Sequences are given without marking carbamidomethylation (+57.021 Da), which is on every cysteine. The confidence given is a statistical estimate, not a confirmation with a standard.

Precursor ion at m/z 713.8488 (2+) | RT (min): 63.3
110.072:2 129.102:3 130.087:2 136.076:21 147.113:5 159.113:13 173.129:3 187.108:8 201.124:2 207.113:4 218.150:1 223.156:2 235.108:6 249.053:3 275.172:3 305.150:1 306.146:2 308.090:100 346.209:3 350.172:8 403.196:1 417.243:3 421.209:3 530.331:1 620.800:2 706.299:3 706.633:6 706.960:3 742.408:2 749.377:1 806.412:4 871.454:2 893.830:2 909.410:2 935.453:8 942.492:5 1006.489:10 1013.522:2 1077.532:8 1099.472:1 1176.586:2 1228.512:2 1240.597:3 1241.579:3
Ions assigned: y1 +K at 147.113, y2 +A at 218.150, y3 +G at 275.172, y4 +A at 346.209, y5 +A at 417.243, y6 +L at 530.331, y8 +EM[Oxidation] at 806.412, y9 +E at 935.453, y10 +A at 1006.489, y11 +A at 1077.532, y12 +Y at 1240.597, y12 2+ at 620.800, b2 +SV at 187.108, b3 +Y at 350.172, b4 +A at 421.209, y1-H2O at 129.102, y1-NH3 at 130.087, y2-NH3 at 201.124, y8-CH4SO at 742.408, y9-CH4SO at 871.454, y10-CH4SO at 942.492, y12-CH4SO at 1176.586, b4-H2O at 403.196, a2 at 159.113, internal-YA-CO at 207.113, internal-YA at 235.108, internal-YAA at 306.146, imm Y at 136.076
Peptide matches:
1. SVYAAEEM[Oxidation]LAAGAK: firm
Formula: C61H99N15O22S; Calculated monoisotopic mass: 1425.6810 Da; Share of listed intensity explained: 50%; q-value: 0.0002; Neutral mass: 1425.683 Da; Order not fixed by the main ion series: S1-V2, E7-M8

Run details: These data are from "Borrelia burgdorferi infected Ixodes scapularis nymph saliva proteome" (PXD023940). Sample details: organism: Ixodes scapularis; material: saliva. The digesting enzyme was trypsin. MS/MS acquired on Q Exactive.